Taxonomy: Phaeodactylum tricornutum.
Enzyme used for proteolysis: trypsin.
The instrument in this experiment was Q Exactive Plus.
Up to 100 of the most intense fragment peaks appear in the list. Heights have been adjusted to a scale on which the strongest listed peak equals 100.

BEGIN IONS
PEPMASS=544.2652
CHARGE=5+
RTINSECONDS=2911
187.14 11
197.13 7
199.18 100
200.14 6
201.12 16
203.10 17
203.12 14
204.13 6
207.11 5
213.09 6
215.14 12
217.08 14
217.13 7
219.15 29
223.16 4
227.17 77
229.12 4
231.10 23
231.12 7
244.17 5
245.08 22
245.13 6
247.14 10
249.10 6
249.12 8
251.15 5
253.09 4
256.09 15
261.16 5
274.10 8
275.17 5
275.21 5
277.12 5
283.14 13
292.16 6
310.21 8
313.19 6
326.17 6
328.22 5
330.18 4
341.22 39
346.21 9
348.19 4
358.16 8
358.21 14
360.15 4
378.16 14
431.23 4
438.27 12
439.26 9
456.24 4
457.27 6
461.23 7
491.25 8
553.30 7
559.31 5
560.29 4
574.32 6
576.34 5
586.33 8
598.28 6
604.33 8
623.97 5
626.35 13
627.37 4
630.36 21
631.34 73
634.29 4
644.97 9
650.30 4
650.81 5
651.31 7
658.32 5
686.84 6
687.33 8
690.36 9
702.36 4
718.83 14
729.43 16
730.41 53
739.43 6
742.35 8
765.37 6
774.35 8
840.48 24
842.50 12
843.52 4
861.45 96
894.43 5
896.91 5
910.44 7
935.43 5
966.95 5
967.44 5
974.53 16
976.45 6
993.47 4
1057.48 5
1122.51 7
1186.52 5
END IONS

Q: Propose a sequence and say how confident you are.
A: LLTEFYGTDIQHIEM(+15.99)GYHDYKK (secure, 99%)

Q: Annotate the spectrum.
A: a2 (199.18) | b2 (227.17) | int. GTD-H2O (256.09) | y11++ (718.83) | int. TEF (378.16) | y3 (438.27) | b4-H2O (439.26) | y5 (690.36) | int. LTEF (491.25) | y12-NH3++ (774.35) | b5 (604.33) | int. GTD (274.10) | y11-CH4SO++ M+1 (687.33) | b3-H2O (310.21) | b5-H2O (586.33) | y4 (553.30) | y7 (910.44) | y18-NH3++ (1122.51) | y11-CH4SO++ (686.84) | b4 (457.27) | y14+++ (598.28) | y9 (1186.52) | y2 (275.21) | y16-H2O++ (966.95) | y14++ (896.91) | b3 (328.22) | y16-NH3++ (967.44) | y8 (1057.48) | int. TEF-H2O (360.15) | y10++ (650.30) | y8-CH4SO (993.47)

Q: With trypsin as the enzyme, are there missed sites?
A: The sequence shows 1: after K21.

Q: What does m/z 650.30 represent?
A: That peak, m/z 650.30, is y10++: the last 10 residues (IEMGYHDYKK), charge 2+.